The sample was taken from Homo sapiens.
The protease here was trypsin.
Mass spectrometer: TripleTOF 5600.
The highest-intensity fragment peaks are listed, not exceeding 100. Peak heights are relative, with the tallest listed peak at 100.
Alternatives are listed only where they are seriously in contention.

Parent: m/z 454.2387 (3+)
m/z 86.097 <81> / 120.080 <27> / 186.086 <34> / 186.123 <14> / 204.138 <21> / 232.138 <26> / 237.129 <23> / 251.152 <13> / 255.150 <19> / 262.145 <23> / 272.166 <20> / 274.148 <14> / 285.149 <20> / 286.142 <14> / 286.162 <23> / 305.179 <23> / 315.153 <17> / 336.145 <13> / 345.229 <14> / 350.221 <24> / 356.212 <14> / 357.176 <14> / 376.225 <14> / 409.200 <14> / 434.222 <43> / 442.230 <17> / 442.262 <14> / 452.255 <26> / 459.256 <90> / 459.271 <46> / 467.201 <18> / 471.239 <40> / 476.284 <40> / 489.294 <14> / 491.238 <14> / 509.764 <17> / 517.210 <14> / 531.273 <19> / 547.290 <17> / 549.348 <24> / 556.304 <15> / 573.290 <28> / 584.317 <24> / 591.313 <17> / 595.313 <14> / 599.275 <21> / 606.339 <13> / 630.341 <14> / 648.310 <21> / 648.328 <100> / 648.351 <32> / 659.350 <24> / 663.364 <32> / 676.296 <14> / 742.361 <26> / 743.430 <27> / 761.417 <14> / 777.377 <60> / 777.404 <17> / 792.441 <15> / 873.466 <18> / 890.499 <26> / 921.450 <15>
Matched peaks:
232.138,y2
345.229,y3
459.271,y4
606.339,y5
663.364,y6
777.404,y7
890.499,y8
186.086,b2
471.239,b4
584.317,b5
873.466,y8-NH3
86.097,imm L/I
120.080,imm F
Sequence: GQVWINGFNLGR (firm)
Formula: C62H93N19O16
Calculated mass: 1359.7048 Da
Precursor mass error: -7.7 ppm
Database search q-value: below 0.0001
Neutral mass: 1359.694 Da
Order taken from the database: G1-Q2, V3-W4, G11-R12